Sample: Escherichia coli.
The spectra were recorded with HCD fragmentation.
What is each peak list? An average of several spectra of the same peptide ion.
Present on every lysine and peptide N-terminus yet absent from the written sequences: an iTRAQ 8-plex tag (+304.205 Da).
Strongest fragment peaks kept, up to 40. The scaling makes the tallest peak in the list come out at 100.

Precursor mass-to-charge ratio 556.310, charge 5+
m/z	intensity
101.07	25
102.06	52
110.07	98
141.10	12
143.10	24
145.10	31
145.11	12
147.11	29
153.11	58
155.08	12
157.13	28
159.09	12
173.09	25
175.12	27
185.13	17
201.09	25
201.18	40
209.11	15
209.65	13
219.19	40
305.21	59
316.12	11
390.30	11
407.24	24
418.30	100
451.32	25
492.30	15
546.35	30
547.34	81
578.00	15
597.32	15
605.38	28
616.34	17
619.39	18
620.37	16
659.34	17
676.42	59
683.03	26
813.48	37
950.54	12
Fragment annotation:
m/z 418.30: b(1)+
m/z 110.07: immonium H
m/z 547.34: b(2)+
m/z 676.42: y(6)+
m/z 305.21: cleaved tag
m/z 102.06: immonium E
m/z 813.48: y(7)+
m/z 157.13: AL-CO internal
m/z 605.38: y(5)+
m/z 175.12: y(1)+
m/z 683.03: y(15)+++
m/z 201.09: EA internal
m/z 173.09: EA-CO internal
m/z 407.24: y(7)++
m/z 659.34: y(14)+++
m/z 616.34: y(13)+++
m/z 185.13: AL internal
m/z 492.30: y(4)+
m/z 578.00: y(12)+++
m/z 209.11: HA internal
m/z 950.54: y(8)+
m/z 316.12: AED internal
m/z 390.30: a(1)+
Proposed peptide: IEALAEDFSDKHHALFLGR, firm, 99%
Mods: only the fixed ones | Theoretical neutral mass: 2776.5122 Da | Explained intensity: 66% | Source protein: Glutamine--fructose-6-phosphate aminotransferase [isomerizing] (glmS, P17169) | Protein's organism: Escherichia coli